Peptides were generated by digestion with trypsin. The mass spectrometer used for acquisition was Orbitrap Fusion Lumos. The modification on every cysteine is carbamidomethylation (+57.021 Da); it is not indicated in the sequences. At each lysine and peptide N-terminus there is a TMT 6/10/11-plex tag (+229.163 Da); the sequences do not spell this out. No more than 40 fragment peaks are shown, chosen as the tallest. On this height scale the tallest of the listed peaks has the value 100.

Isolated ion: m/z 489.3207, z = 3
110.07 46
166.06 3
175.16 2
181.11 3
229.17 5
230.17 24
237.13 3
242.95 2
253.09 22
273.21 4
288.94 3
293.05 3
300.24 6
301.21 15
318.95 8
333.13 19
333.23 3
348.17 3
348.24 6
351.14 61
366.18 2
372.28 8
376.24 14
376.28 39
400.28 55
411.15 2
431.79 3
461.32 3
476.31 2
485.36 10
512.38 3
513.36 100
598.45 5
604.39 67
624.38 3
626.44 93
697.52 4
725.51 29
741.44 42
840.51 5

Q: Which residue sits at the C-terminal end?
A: It is lysine (K).

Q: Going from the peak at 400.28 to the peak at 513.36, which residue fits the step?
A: gap=113.08; residue=leucine or isoleucine (L/I); residue mass=113.08

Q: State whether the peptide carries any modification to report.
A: No, none to report.

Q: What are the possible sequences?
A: AVILVHDIK (confidence 0.99)

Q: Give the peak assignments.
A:
imm. H	110.07
intact tag	230.17
int VH	237.13
int HD	253.09
a(1)	273.21
b(1)	301.21
int HDI	366.18
a(2)	372.28
y(1)	376.28
b(2)	400.28
b(6)++	431.79
a(3)	485.36
b(3)	513.36
a(4)	598.45
y(3)	604.39
b(4)	626.44
a(5)	697.52
b(5)	725.51
y(4)	741.44
y(5)	840.51

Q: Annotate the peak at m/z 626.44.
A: At m/z 626.44: b(4), corresponding to the first 4 residues (AVIL), charge 1+.

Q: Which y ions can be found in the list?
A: y1, y3, y4 and y5.

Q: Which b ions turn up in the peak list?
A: b1, b2, b3, b4, b5 and b6.